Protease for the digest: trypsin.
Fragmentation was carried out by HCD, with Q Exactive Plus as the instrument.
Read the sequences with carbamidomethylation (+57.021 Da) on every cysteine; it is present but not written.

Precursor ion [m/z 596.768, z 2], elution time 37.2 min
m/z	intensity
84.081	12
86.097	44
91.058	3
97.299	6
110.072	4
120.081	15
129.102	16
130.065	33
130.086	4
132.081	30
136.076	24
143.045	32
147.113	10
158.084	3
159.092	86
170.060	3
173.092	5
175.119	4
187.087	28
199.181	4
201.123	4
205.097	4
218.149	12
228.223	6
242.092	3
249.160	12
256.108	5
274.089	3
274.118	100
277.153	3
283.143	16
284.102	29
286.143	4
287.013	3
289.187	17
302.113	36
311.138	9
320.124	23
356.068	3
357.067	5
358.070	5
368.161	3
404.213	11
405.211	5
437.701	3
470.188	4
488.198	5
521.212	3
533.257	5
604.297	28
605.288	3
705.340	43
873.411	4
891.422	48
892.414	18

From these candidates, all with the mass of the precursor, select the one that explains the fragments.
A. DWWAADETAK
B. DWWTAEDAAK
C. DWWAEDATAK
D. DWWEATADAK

B: DWWTAEDAAK. Matched b and y ion counts: 6 for A, 10 for B, 6 for C and 7 for D.

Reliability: secure
What each peak is: 84.081 (imm K-NH3); 129.102 (y1-H2O); 130.086 (y1-NH3); 147.113 (y1); 159.092 (imm W); 173.092 (int. TA); 201.123 (y2-NH3); 218.149 (y2); 274.118 (a2); 284.102 (b2-H2O); 289.187 (y3); 302.113 (b2); 404.213 (y4); 437.701 (y8-NH3^2+); 470.188 (b3-H2O); 488.198 (b3); 533.257 (y5); 604.297 (y6); 705.340 (y7); 873.411 (y8-H2O); 891.422 (y8)